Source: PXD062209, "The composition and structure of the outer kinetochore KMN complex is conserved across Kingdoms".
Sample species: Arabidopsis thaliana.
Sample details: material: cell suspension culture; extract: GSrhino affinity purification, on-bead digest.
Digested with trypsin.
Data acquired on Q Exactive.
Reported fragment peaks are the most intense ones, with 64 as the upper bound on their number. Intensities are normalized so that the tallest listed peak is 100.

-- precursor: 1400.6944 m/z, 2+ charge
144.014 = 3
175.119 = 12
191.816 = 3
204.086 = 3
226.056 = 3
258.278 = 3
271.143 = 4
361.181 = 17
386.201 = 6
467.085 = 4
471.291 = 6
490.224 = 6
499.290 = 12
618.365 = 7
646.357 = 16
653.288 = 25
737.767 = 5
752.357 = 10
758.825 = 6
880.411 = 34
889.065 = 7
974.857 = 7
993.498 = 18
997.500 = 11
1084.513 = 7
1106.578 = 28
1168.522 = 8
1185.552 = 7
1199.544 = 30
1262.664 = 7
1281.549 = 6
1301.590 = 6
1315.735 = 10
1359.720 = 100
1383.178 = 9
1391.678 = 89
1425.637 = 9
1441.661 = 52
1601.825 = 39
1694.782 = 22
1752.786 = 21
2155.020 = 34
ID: KEQIFSTYSDNQPGVLIQVYEGER (confidence 0.99)
Modified residues: none; Formula: C124H190N32O42; Monoisotopic mass: 2799.3715 Da; Bond coverage: 16 of 23; Measured neutral mass: 2799.374 Da; Residues whose order the peaks leave open: K1-Q3, S6-Y8, N11-Q12, G14-V15, G22-E23
Ion assignments: 1359.72 [y12] | 1391.68 [parent-H2O^2] | 1441.66 [b12] | 1601.83 [y14] | 2155.02 [y19] | 880.41 [y7] | 1199.54 [b10] | 1106.58 [y9] | 653.29 [y5] | 1694.78 [b15] | 993.50 [y8] | 361.18 [y3] | 646.36 [b5] | 499.29 [b4] | 175.12 [y1] | 997.50 [b8] | 752.36 [y6] | 1262.66 [y11] | 1084.51 [b9] | 471.29 [a4] | 386.20 [b3] | 490.22 [y4]